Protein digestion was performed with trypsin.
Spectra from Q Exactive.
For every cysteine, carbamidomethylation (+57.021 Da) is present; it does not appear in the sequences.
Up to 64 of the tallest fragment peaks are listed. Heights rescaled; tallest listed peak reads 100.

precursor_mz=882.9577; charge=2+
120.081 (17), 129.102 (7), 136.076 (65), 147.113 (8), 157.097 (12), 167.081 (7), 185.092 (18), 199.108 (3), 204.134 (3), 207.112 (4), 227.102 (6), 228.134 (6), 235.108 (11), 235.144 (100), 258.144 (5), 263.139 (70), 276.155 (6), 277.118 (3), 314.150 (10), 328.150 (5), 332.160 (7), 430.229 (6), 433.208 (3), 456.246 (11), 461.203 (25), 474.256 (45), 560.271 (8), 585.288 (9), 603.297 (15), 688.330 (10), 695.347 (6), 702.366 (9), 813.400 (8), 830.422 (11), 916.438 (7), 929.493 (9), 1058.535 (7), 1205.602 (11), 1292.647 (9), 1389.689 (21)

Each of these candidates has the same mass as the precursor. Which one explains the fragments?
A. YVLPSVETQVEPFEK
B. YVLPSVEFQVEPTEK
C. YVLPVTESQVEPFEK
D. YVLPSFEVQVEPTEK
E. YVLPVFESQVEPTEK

Result: D, YVLPSFEVQVEPTEK. b and y ions with a match: 8 for A, 11 for B, 6 for C, 13 for D and 10 for E.

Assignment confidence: high, 99%
Ion assignments:
147.113,y1
276.155,y2
474.256,y4
603.297,y5
702.366,y6
830.422,y7
929.493,y8
1058.535,y9
1205.602,y10
1292.647,y11
1389.689,y12
695.347,y12(2+)
263.139,b2
129.102,y1-H2O
258.144,y2-H2O
456.246,y4-H2O
585.288,y5-H2O
813.400,y7-NH3
235.144,a2
157.097,int PS-CO
167.081,int PS-H2O
185.092,int PS
199.108,int PT
207.112,int SF-CO
227.102,int EP
228.134,int VQ
235.108,int SF
277.118,int FE
314.150,int PSF-H2O
328.150,int EPT
332.160,int PSF
461.203,int PSFE
560.271,int PSFEV
688.330,int PSFEVQ
120.081,Imm-F
136.076,Imm-Y